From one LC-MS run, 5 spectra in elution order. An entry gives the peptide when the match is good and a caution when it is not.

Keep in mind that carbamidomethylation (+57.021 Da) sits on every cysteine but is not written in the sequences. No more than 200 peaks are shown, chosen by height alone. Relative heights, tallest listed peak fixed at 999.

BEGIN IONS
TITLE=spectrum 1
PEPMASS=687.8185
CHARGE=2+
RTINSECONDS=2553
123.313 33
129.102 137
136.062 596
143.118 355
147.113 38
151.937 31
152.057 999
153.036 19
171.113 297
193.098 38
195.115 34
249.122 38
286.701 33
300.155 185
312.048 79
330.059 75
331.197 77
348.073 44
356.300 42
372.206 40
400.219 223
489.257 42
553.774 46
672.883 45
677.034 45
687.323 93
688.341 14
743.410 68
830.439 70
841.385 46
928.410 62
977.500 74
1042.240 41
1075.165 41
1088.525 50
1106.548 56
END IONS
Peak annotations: y(1) at 147.113; y(3) at 331.197; y(8) at 841.385; y(9) at 928.410; b(2) at 171.113; b(3) at 300.155; y(1)-18 at 129.102; y(4)-98 at 400.219; y(8)-98 at 743.410; y(8)-98^2+ at 372.206; y(9)-98 at 830.439; y(10)-98 at 977.500; y(10)-98^2+ at 489.257; y(11)-98 at 1106.548; y(11)-98^2+ at 553.774; a(2) at 143.118
Best hit: AVEFSSGAKS[Phospho]PSK [probable, 95%]
Formula: C56H92N15O23P

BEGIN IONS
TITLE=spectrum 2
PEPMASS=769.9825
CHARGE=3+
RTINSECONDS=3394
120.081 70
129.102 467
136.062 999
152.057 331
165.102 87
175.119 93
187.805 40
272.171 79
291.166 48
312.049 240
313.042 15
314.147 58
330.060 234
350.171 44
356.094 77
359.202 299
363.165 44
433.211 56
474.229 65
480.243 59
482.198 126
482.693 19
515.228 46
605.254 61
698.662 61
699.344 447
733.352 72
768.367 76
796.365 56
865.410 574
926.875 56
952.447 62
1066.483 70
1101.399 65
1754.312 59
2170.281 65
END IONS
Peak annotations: y(1) at 175.119; y(2) at 272.171; y(3) at 359.202; y(4) at 474.229; y(6) at 699.344; y(6)^2+ at 350.171; y(8)^2+ at 482.198; b(5) at 605.254; b(6) at 733.352; y(7)-98 at 768.367; y(8)-98 at 865.410; y(8)-98^2+ at 433.211; y(9)-98 at 952.447; y(10)-98 at 1066.483; imm. F at 120.081
Best hit: KTEMDKS[Phospho]PFNSPS[Phospho]PQDSPR [secure, 98%]
Formula: C90H144N26O39P2S

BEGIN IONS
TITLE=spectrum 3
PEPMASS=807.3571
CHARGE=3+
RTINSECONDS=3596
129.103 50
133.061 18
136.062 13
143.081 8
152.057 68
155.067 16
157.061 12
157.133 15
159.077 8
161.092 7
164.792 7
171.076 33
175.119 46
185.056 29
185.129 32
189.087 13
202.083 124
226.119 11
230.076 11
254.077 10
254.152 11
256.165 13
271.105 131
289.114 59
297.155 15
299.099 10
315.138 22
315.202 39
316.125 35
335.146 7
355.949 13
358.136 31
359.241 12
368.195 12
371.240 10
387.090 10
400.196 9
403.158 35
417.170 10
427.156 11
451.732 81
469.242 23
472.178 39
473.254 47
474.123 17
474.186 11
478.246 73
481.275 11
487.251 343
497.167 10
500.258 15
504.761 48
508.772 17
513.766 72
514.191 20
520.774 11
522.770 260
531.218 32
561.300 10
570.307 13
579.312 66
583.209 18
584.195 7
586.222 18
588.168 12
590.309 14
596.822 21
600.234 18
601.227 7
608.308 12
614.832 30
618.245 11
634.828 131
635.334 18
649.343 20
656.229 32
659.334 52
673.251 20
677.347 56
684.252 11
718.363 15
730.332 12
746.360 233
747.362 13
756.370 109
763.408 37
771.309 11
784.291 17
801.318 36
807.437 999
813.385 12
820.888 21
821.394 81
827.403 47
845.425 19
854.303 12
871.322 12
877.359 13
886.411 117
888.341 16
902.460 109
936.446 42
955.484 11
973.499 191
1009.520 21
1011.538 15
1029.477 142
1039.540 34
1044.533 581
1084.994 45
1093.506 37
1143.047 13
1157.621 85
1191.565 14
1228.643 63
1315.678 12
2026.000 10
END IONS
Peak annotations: y(1) at 133.061; y(3) at 387.090; y(4) at 474.123; y(5) at 588.168; b(3) at 315.202; b(6) at 590.309; b(7) at 677.347; b(9) at 845.425; b(10) at 902.460; b(10)^2+ at 451.732; b(11) at 973.499; b(11)^2+ at 487.251; b(12) at 1044.533; b(12)^2+ at 522.770; b(13) at 1157.621; b(13)^2+ at 579.312; b(14) at 1228.643; b(14)^2+ at 614.832; b(15) at 1315.678; y(2)-98 at 202.083; y(3)-98 at 289.114; b(7)-18 at 659.334; b(11)-18 at 955.484; b(11)-18^2+ at 478.246; b(12)-18^2+ at 513.766; b(13)-18^2+ at 570.307; b(15)-18^2+ at 649.343; internal AA at 143.081; internal AI-28 at 157.133; internal AS at 159.077; internal ST-28 at 161.092; internal ST-18 at 171.076; internal AI at 185.129; internal ST at 189.087; internal PAG at 226.119; internal AAI at 256.165; internal PAGA at 297.155; internal SNN at 316.125; internal PAGAA at 368.195; internal SNNS at 403.158; internal PAGAAI at 481.275
Best hit: KSVSTSSPAGAAIASTSGASNNSSS[Phospho]N [favoured, 80%]; alternatively KSVSTSSPAGAAIASTSGASNNSS[Phospho]SN [outside chance, 10%]
These differ only in where the modification sits.

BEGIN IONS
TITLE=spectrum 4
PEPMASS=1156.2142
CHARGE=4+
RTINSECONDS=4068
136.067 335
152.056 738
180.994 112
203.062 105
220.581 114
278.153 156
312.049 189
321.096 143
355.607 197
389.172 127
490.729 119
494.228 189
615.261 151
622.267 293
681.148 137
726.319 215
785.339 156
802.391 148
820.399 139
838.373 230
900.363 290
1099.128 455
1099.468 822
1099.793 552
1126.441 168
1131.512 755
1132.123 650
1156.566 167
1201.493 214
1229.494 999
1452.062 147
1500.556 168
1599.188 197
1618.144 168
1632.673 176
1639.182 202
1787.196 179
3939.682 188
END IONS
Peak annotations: y(2) at 278.153; y(4) at 494.228; y(7) at 838.373; y(14) at 1632.673; b(5) at 622.267; b(6) at 785.339; b(7) at 900.363; b(10) at 1229.494; b(10)^2+ at 615.261; b(7)-98 at 802.391; b(10)-98 at 1131.512; b(15)-98^2+ at 820.399
Best hit: RQS[Phospho]GLYDSQNPPTVNNCAQDRES[Phospho]PDGSYTEEQSQESEMK [uncertain, 50%]

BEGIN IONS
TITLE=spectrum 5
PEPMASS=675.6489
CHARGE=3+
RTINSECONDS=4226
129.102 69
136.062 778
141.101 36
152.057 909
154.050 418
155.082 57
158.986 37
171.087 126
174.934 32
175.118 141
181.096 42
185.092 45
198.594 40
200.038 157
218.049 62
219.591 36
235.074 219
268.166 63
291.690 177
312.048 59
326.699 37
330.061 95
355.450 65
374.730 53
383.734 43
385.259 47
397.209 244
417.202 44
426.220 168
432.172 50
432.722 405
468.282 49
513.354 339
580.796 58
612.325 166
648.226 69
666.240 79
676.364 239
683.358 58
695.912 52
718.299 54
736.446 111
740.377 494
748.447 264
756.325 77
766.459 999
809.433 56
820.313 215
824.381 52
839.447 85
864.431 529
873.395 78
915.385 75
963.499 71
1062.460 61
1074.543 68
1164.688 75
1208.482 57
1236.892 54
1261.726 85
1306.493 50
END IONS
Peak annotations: y(4) at 513.354; y(7) at 864.431; y(7)^2+ at 432.722; y(8) at 963.499; b(2) at 235.074; b(7) at 666.240; b(9) at 820.313; y(1)-18 at 129.102; y(5)-98^2+ at 291.690; y(7)-98 at 766.459; y(7)-98^2+ at 383.734; y(9)-18 at 1074.543; y(11)-98 at 1164.688; y(12)-98 at 1261.726; b(7)-18 at 648.226; b(10)-18 at 915.385; internal PGL at 268.166; internal PGLE at 397.209
Best hit: SM[Oxidation]GTGDTPGLEVPSS[Phospho]PLRK [probable, 85%]
Formula: C81H138N23O33PS

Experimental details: The origin of the sample is Homo sapiens. The study asks how bone marrow adipocytes change the signalling of acute lymphoblastic leukaemia cells. Nalm-6 cells were co-cultured with 3T3-L1 adipocytes or pre-adipocytes for 24 or 72 h, then profiled by label-free phosphoproteomics. There were two biological replicates per condition, each injected twice. Conditions of this sample: strain: Nalm-6; material: leukaemia cells isolated from co-culture; health: acute lymphoblastic leukaemia; medium: RPMI 1640 with 10% FBS; extract: phosphopeptides (TiO2 enrichment). The digesting enzyme was trypsin. Note that the instrument was Q Exactive.